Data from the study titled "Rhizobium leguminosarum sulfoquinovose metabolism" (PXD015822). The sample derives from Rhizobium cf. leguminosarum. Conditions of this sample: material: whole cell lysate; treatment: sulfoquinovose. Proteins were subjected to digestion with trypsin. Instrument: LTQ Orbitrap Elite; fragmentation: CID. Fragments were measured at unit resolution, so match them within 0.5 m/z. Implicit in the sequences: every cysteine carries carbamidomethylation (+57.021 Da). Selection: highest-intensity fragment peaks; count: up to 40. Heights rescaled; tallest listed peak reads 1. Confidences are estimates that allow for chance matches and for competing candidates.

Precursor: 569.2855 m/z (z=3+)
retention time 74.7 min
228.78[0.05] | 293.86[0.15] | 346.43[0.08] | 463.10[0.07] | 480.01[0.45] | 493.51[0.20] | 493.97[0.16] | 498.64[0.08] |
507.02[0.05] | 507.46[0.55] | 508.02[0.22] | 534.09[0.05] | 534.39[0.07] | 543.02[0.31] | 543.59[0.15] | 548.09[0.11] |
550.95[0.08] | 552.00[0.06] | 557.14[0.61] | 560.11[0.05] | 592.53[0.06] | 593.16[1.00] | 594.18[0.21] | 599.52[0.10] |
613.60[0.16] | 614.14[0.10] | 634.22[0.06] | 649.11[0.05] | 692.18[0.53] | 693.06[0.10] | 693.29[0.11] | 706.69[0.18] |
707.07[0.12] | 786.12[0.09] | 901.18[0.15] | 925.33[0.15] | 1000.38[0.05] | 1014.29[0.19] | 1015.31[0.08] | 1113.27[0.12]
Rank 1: YQHEIDDLVLADFK
How sure: very high, 99%
Mods: none | Elemental formula: C78H116N18O25 | Mass error: -0.7 ppm | Matched intensity: 69%
Peak labels:
m/z 593.16: y(5)+
m/z 557.14: b(9)++
m/z 507.46: b(8)++
m/z 692.18: y(6)+
m/z 480.01: y(4)+
m/z 594.18: y(5)+ M+1
m/z 1014.29: b(8)+
m/z 706.69: b(12)++
m/z 613.60: b(10)++
m/z 901.18: b(7)+
m/z 293.86: y(2)+
m/z 1113.27: b(9)+
m/z 548.09: b(9)-H2O++
m/z 693.06: y(6)+ M+1
m/z 786.12: b(6)+
m/z 1015.31: b(8)+ M+1
m/z 346.43: y(6)++
m/z 498.64: b(8)-H2O++
m/z 463.10: y(4)-NH3+
m/z 649.11: b(11)++